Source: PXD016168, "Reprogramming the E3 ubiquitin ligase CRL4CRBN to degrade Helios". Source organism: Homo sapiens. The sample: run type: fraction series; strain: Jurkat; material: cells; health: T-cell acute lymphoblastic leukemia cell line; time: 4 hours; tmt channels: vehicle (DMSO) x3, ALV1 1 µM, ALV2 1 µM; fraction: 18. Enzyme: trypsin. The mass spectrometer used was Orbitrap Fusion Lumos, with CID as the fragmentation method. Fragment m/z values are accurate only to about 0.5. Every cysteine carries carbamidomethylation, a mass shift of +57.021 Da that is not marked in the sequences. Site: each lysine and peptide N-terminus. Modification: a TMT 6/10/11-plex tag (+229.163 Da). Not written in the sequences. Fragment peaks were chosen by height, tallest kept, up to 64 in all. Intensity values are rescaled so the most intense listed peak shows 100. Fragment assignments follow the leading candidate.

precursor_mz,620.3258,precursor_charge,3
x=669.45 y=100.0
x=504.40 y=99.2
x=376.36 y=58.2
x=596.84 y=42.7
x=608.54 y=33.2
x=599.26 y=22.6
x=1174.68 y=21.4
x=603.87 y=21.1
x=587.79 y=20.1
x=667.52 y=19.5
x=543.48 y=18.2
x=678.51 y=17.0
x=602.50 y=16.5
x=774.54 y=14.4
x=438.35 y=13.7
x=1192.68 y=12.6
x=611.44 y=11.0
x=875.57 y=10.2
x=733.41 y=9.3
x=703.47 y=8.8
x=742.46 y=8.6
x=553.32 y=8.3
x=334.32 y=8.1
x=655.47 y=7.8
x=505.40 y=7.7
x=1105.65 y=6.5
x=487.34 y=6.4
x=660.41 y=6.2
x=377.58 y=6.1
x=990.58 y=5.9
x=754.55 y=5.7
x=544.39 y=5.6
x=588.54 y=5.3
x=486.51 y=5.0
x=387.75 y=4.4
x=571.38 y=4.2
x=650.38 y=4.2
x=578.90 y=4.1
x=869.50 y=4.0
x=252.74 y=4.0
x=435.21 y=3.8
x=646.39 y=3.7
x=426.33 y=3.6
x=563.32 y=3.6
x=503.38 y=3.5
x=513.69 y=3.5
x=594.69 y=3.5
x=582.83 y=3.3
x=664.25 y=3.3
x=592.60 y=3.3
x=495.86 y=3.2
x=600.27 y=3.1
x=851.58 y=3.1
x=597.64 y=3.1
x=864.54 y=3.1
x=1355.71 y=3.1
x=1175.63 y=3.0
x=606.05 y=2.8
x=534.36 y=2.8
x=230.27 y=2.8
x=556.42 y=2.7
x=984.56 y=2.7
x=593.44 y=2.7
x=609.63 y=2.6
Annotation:
- y1 +K, 376.36
- y2 +Q, 504.40
- y2++, 252.74
- y3 +Y, 667.52
- y3++, 334.32
- y4 +S, 754.55
- y5 +D, 869.50
- y6 +D, 984.56
- y8++ +AT, 578.90
- b4, 703.47
- b5 +A, 774.54
- b6 +T, 875.57
- b6++, 438.35
- b7 +D, 990.58
- b7++, 495.86
- b8 +D, 1105.65
- b8++, 553.32
- b9 +S, 1192.68
- b9++, 596.84
- b10 +Y, 1355.71
- b10++, 678.51
- b11++ +Q, 742.46
- y5-H2O, 851.58
- y7-H2O++, 534.36
- b2-H2O, 426.33
- b9-H2O, 1174.68
- b9-H2O++, 587.79
- b10-H2O++, 669.45
- b11-H2O++, 733.41
- b3 or y7++, 543.48
- y2 isotope, 505.40
- b9-H2O isotope, 1175.63
Proposed peptide: ITVCATDDSYQK
Certainty: confident, 99%
Mods: only the fixed ones
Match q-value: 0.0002
Source protein: RNA polymerase II elongation factor ELL (ELL, P55199)
Measured neutral mass: 1857.956 Da
Order not fixed by the main ion series: I1-C4